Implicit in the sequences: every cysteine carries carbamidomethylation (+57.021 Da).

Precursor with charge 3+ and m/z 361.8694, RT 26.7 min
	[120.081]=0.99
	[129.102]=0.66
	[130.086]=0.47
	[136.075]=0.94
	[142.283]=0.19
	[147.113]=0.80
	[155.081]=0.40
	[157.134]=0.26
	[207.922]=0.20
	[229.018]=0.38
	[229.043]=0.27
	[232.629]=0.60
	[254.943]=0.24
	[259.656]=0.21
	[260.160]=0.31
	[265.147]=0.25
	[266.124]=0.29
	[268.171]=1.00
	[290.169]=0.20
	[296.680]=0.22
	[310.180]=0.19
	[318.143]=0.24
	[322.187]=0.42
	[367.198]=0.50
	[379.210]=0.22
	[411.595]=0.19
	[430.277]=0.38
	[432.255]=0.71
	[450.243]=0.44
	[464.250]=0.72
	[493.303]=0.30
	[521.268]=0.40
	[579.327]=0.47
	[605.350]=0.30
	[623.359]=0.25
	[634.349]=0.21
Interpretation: AIHQLGPGYK, high
Elemental formula: C50H78N14O13
Calculated mass: 1082.5873 Da
Error: -0.8 ppm
Bonds covered: 7 of 9
Measured neutral mass: 1082.586 Da
Cleavage: one end was not made by the enzyme
Residues whose order the peaks leave open: A1-H3
Matched peaks: 136.075 = immonium Y, 147.113 = y1, 464.250 = y4, 129.102 = y1-H2O, 232.629 = y4++, 367.198 = y3, 130.086 = y1-NH3, 450.243 = b4, 322.187 = b3, 521.268 = y5, 155.081 = int. GP, 266.124 = int. HQ, 157.134 = a2, 318.143 = int. PGY, 379.210 = b8-NH3++, 634.349 = y6, 310.180 = y2

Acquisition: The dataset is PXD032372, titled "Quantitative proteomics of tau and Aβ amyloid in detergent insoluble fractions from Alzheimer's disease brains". Sample: Homo sapiens. Experimental condition: material: frontal cortex; clinical group: Alzheimer's disease. The peptides come from proteins digested with trypsin. The instrument was Orbitrap Eclipse, and the fragmentation method was HCD.